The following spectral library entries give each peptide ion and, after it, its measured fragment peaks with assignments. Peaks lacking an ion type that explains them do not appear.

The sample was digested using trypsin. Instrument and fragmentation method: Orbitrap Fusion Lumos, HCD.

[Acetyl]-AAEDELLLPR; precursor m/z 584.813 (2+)
[173.0916]=124 (AE-CO internal)
[175.1182]=217 (y1)
[185.0916]=299 (b2)
[201.0865]=341 (AE internal)
[227.0650]=70 (ED-H2O internal)
[245.0762]=200 (ED internal)
[255.1456]=65 (y2-NH3)
[272.1711]=943 (y2)
[314.1338]=174 (b3)
[316.1135]=280 (AED internal)
[356.1089]=88 (EDE-H2O internal)
[374.1186]=67 (EDE internal)
[385.2551]=1000 (y3)
[429.1602]=229 (b4)
[445.1558]=177 (AEDE internal)
[498.3390]=614 (y4)
[558.2027]=644 (b5)
[611.4228]=454 (y5)
[671.2885]=240 (b6)
[740.4652]=335 (y6)
[837.4815]=79 (y7-H2O)
[855.4908]=843 (y7)
[966.5283]=89 (y8-H2O)
[984.5317]=335 (y8)
[1055.5782]=75 (y9)
ID confidence: almost certain

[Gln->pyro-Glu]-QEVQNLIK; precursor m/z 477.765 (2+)
[101.0707]=115 (immonium Q)
[102.0546]=30 (immonium E)
[129.1019]=280 (y1-H2O)
[130.0858]=411 (y1-NH3)
[147.1123]=858 (y1)
[199.1799]=274 (LI-CO internal)
[200.1386]=95 (VQ-CO internal)
[213.0862]=201 (a2)
[227.1749]=194 (LI internal)
[228.1336]=326 (VQ internal)
[241.0813]=340 (b2)
[242.1865]=53 (y2-H2O)
[243.1079]=176 (QN internal)
[260.1962]=520 (y2)
[312.1548]=188 (a3)
[322.1389]=52 (b3-H2O)
[339.1658]=126 (EVQ-H2O internal)
[340.1496]=282 (b3)
[341.2180]=98 (NLI internal)
[342.1768]=123 (VQN internal)
[349.2141]=122 (y6-NH3²⁺)
[356.1924]=143 (QNL internal)
[357.1752]=60 (EVQ internal)
[357.7283]=154 (y6²⁺)
[373.2805]=194 (y3)
[455.2611]=73 (VQNL internal)
[468.2069]=128 (b4)
[470.2954]=82 (y4-NH3)
[487.3230]=770 (y4)
[565.2266]=63 (b5-NH3)
[582.2500]=277 (b5)
[598.3549]=707 (y5-NH3)
[615.3811]=1000 (y5)
[678.3072]=51 (b6-NH3)
[695.3342]=594 (b6)
[714.4490]=338 (y6)
ID confidence: almost certain

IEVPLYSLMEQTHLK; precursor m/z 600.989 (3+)
[147.1123]=73 (y1)
[215.1386]=600 (a2)
[243.1336]=1000 (b2)
[260.1960]=68 (y2)
[310.2118]=48 (VPL internal)
[342.2019]=691 (b3)
[374.2061]=137 (PLY internal)
[397.2546]=76 (y3)
[461.2383]=95 (PLYS internal)
[487.2561]=60 (y12³⁺)
[498.3041]=50 (y4)
[574.3226]=58 (PLYSL internal)
[625.3142]=70 (y10²⁺)
[626.3617]=82 (y5)
[730.3820]=641 (y12²⁺)
[737.3895]=59 (y6-H2O)
[755.4008]=238 (y6)
[779.9164]=177 (y13²⁺)
[780.4160]=203 (y13²⁺ M+1)
[886.4426]=328 (y7)
[999.5227]=160 (y8)
[1086.5537]=331 (y9)
[1249.6156]=401 (y10)
[1362.7080]=66 (y11)
ID confidence: almost certain